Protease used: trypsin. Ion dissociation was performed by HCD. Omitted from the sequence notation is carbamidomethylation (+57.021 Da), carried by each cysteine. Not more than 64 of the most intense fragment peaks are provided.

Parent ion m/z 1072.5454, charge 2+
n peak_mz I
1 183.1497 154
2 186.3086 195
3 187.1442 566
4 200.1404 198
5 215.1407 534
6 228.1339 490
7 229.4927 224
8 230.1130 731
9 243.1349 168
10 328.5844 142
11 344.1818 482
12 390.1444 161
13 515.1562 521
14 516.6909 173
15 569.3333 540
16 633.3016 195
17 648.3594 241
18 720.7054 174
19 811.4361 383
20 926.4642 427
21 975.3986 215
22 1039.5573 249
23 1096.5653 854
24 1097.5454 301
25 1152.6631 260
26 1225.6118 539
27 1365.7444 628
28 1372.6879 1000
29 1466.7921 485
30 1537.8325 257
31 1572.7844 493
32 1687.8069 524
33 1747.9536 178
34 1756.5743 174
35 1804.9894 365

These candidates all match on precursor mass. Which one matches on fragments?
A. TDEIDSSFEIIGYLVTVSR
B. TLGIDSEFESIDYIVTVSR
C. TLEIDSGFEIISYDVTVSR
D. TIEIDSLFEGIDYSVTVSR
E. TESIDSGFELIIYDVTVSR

D: TIEIDSLFEGIDYSVTVSR.

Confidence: 99%
Peaks accounted for: y6 (648.3594); y7 (811.4361); y8 (926.4642); y9 (1039.5573); y10 (1096.5653); y11 (1225.6118); y12 (1372.6879); y14 (1572.7844); y15 (1687.8069); b2 (215.1407); b3 (344.1818); a2 (187.1442); int IE (243.1349)